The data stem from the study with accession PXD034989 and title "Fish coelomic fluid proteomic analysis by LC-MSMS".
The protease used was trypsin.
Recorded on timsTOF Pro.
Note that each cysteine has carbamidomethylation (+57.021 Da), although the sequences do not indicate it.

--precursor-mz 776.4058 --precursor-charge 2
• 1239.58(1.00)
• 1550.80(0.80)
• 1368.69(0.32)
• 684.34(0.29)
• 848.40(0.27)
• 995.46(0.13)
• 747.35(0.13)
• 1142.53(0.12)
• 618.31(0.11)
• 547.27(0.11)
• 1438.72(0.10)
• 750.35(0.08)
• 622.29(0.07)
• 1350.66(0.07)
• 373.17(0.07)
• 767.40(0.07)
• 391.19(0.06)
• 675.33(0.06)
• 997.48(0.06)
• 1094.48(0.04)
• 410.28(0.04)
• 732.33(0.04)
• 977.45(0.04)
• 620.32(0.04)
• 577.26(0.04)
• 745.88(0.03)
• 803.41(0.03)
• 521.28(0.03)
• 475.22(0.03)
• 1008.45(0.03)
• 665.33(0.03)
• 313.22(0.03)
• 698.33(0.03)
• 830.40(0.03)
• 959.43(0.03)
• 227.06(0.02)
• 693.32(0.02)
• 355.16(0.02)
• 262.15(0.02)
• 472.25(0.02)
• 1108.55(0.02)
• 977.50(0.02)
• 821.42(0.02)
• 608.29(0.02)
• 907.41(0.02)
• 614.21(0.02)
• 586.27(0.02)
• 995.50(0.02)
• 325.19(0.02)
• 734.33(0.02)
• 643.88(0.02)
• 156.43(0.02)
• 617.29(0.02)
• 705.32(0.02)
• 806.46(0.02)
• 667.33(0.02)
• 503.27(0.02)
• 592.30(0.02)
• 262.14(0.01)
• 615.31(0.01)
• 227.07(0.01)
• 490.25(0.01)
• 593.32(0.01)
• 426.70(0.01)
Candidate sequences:
1. IAKPFFTEAGVEDK: 0.99
PTMs: none
Share of listed intensity explained: 55%
Bonds covered: 12 of 13
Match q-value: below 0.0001
From protein: Catechol O-methyltransferase domain-containing protein 1 (LOC113057174, A0A6P6L6G7)
Position in protein: 118-131
Observed mass: 1550.797 Da
Order not fixed by the main ion series: D13-K14
Fragment ions: [(262.14, "y2"), (391.19, "y3"), (490.25, "y4"), (547.27, "y5"), (618.31, "y6"), (747.35, "y7"), (848.40, "y8"), (995.46, "y9"), (1142.53, "y10"), (1239.58, "y11"), (684.34, "y12++"), (1438.72, "y13"), (313.22, "b3"), (410.28, "b4"), (503.27, "b9++"), (373.17, "y3-H2O"), (830.40, "y8-H2O"), (977.45, "y9-H2O"), (1350.66, "y12-NH3"), (767.40, "prec-H2O++"), (693.32, "internal PFFTEA")]